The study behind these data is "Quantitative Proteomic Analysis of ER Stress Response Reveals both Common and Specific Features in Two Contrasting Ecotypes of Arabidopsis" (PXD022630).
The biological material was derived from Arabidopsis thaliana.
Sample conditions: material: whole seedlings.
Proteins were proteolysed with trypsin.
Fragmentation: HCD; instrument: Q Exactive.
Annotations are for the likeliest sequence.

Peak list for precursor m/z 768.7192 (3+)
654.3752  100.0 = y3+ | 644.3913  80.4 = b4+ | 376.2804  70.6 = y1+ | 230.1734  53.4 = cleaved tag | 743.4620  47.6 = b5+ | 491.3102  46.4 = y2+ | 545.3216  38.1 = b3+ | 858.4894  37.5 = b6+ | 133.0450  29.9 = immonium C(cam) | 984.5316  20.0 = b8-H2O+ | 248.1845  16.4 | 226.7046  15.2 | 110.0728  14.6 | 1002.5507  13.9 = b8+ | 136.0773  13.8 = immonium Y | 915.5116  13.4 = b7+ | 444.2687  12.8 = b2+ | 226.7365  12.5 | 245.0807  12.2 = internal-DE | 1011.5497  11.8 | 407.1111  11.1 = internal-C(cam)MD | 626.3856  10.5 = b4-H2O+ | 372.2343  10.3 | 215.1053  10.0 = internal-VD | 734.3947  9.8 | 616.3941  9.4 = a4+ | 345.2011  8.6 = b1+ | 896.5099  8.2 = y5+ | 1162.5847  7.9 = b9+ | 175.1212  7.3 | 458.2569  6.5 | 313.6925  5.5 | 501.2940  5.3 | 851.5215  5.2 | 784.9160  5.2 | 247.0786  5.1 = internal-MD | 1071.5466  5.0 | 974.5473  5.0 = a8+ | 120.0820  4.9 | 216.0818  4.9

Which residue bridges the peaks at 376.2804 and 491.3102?
The gap is 115.0298, which matches aspartate (D), residue mass 115.0269.

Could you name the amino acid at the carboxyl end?
Lysine [K].

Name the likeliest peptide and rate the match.
- (tmt)-DVTVVDGSC(cam)MDEIYDK(tmt) (99%)

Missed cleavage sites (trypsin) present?
No.

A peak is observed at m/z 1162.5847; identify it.
Ion: b9+. m/z: 1162.5847. Corresponds to the first 9 residues (DVTVVDGSC), charge 1+.